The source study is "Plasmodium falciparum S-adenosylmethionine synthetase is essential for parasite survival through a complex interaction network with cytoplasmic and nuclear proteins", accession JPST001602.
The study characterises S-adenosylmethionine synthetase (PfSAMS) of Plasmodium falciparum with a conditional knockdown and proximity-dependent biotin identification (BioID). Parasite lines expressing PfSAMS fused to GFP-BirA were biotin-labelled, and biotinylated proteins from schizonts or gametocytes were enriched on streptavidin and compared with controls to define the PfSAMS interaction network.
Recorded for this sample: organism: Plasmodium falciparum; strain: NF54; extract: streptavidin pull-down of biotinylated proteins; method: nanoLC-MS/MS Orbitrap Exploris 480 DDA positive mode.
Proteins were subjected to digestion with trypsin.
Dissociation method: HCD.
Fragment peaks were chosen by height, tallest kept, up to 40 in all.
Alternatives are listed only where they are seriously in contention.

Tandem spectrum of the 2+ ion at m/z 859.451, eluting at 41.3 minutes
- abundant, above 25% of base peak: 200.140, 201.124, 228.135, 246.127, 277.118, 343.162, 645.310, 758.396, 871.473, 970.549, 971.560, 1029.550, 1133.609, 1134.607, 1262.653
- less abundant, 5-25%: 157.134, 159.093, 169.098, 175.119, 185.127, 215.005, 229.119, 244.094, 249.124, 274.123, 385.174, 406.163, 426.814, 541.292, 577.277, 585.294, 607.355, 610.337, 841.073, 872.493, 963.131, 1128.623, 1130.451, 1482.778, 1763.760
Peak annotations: 175.119 (y1), 201.124 (a2), 229.119 (b2), 343.162 (b3), 585.294 (b5), 645.310 (y5), 758.396 (y6), 871.473 (y7), 970.549 (y8), 971.560 (y8 iso1), 1133.609 (y9), 1134.607 (y9 iso1), 1262.653 (y10)
Rank 1: DLNIEYVIIGHFER - 99%
Explained intensity: 46%